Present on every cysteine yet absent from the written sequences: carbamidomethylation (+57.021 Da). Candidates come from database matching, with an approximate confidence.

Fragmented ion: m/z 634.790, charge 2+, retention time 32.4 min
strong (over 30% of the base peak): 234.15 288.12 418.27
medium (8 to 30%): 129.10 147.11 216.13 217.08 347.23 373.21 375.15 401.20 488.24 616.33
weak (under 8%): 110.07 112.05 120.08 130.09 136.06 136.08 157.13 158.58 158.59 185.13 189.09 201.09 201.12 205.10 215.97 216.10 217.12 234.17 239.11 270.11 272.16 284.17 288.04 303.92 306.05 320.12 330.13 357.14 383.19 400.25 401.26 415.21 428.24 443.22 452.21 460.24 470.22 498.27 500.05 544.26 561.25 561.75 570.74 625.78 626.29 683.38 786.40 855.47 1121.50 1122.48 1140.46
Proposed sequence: FGDYNKEMHK 0.90
Calculated monoisotopic mass: 1267.5656 Da
Explained intensity: 11%
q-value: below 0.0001
From protein: Ezrin (Ezr, P26040)
Stretches of unproven order: N5-K6
Ions assigned: 129.10: y1-H2O+ | 147.11: y1+ | 120.08: immonium F | 130.09: y1-NH3+ | 626.29: precursor-NH3++ | 320.12: b3+ | 561.25: y9++ | 625.78: precursor-H2O++ | 110.07: immonium H | 284.17: y2+ | 205.10: b2+ | 1122.48: b9+ | 415.21: y3+ | 136.08: immonium Y | 786.40: y6+ | 544.26: y4+ | 1121.50: y9+

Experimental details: Sample species: Mus musculus. Sample details: genotype: wild type; health: healthy. Protein cleavage by trypsin. MS/MS on Q Exactive HF-X, fragmentation by HCD.